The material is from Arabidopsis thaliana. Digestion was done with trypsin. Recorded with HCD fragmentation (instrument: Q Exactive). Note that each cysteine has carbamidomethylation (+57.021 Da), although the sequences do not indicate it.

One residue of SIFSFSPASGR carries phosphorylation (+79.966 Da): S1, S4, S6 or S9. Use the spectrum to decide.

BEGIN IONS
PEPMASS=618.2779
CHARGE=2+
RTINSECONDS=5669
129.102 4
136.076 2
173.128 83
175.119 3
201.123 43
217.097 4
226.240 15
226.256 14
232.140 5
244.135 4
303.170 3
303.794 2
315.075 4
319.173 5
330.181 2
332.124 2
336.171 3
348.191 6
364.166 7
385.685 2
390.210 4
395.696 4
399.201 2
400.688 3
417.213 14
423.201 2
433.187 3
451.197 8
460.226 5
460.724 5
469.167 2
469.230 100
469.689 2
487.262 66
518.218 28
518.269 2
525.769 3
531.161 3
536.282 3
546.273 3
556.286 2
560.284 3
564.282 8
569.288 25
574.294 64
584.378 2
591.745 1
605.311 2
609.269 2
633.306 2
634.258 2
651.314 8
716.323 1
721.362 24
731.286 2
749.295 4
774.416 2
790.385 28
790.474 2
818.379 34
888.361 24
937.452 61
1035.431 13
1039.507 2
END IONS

Checked against y6 at 574.294 and y7 at 721.362: S4 fits, no fit for S6. Compatible with b2 at 201.123, y9²⁺ at 518.218 and y8 at 888.361: S4. Not compatible: S1. Judged by y5 at 487.262, y6 at 574.294 and y7 at 721.362, the fit is to S4 and not to S9. So it is S4: SIFS(ph)FSPASGR.

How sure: firm, 99%
Annotated peaks: a2 = 173.128 | y1 = 175.119 | b2 = 201.123 | y2 = 232.140 | y5²⁺ = 244.135 | internal FS(ph) = 315.075 | y3 = 319.173 | b3-H2O = 330.181 | b3 = 348.191 | y4 = 390.210 | y8-H3PO4²⁺ = 395.696 | b4-H3PO4 = 417.213 | y9-H3PO4²⁺ = 469.230 | y5 = 487.262 | y9²⁺ = 518.218 | y10-H3PO4²⁺ = 525.769 | y6-H2O = 556.286 | b5-H3PO4 = 564.282 | precursor-H3PO4²⁺ = 569.288 | y6 = 574.294 | precursor-H2O²⁺ = 609.269 | b6-H3PO4 = 651.314 | y7 = 721.362 | b6-H2O = 731.286 | b6 = 749.295 | y8-H3PO4 = 790.385 | y8 = 888.361 | y9-H3PO4 = 937.452 | y9 = 1035.431